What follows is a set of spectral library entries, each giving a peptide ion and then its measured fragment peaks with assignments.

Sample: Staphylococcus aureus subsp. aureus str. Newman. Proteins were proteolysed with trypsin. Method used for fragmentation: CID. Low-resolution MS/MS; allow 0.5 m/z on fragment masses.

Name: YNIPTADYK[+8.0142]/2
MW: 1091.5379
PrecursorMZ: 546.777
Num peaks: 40
233.12 2
261.09 3 b2-NH3
278.12 41 b2
318.21 6 y2
346.26 2
363.18 2
385.27 1
391.19 19 b3
408.24 2 y7²⁺
470.79 3
482.45 1
488.57 2
493.27 1
494.54 2
502.71 1
504.40 1
516.68 1
525.58 2
528.50 3
529.34 3
531.68 2
534.70 2
536.38 2
537.84 36 precursor-H2O²⁺
605.49 3 y5
652.92 1
684.43 1
695.74 1
701.62 10
702.47 100 y6
705.63 6
706.51 1
740.88 2
758.56 2
769.72 5
775.44 6 b7
814.63 2
815.56 22 y7
827.52 3
929.30 2
Reliability: near certain, 99%

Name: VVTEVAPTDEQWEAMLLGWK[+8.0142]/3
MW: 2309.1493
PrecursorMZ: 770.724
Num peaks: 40
398.29 20 y3
429.37 9 b4
500.41 8 a5
511.38 17 y4
528.37 14 b5
571.51 16 y9²⁺ or a6
581.44 13 b6-H2O
599.43 31 b6
600.49 9 b6 13C
624.57 9 y5
743.16 5 b13²⁺
752.35 6
755.57 18 y6
778.53 18 b14²⁺
820.43 9
826.54 40 y7
827.64 12 y7 13C
843.90 22 b15²⁺
844.55 9
847.82 8
856.62 100 y14²⁺
883.74 5
886.50 15
887.54 9
889.28 7
892.13 85 y15²⁺
900.72 41 b16²⁺
941.66 25 y16²⁺
955.65 35 y8
957.18 42 b17²⁺
985.50 8 b18²⁺
986.14 7
1006.18 13 y17²⁺
1056.81 34 y18²⁺
1069.88 6 b19-H2O²⁺
1078.82 18 b19²⁺
1141.67 11 y9
1142.65 10
1169.76 12 b11
1170.70 7 b11 13C
Reliability: near certain, 99%

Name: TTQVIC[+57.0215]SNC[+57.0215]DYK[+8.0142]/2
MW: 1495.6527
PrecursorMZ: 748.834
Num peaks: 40
402.24 24 a4
430.34 21 b4
481.34 11
515.49 17 a5
525.45 14 b5-H2O or y8-H2O²⁺
543.40 23 b5
593.49 16 y4
635.17 18
638.75 27
639.48 11
647.80 37 y10²⁺
685.22 13
686.47 11 b6-NH3
692.26 24
698.30 12
702.56 12
706.00 12
707.35 18 y5
713.50 16
716.51 13
717.93 36
718.84 16
720.67 12
721.59 11
726.20 12
730.62 82
731.46 56
732.17 18
739.73 54 precursor-H2O²⁺
740.60 22
794.53 36 y6
937.45 14 y7-NH3
953.58 17
954.41 100 y7
1057.75 11
1066.55 12
1067.55 88 y8
1096.76 15
1166.66 38 y9
1179.56 12 b10
Reliability: near certain, 99%

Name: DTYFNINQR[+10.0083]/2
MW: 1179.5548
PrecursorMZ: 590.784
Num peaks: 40
313.25 9 y2
362.18 42 b3-H2O
380.16 21 b3
426.33 8
427.32 78 y3
469.47 7
474.14 7
482.73 94 y7²⁺
499.20 7
509.29 6 b4-H2O
519.47 6
520.08 8
527.25 26 b4
540.44 30 y4
551.52 6
555.43 7
559.63 6
568.39 8
572.55 19
573.50 39
581.92 92 precursor-H2O²⁺
641.32 9 b5
653.55 8
654.51 100 y5
692.84 8
694.48 9
719.31 7
736.28 10
737.35 22 b6-NH3
754.45 41 b6
761.57 7
765.53 15
784.51 6 y6-NH3
799.77 6
800.58 9
801.58 97 y6
868.46 6 b7
908.64 8
964.63 25 y7
996.54 8 b8
Reliability: near certain, 99%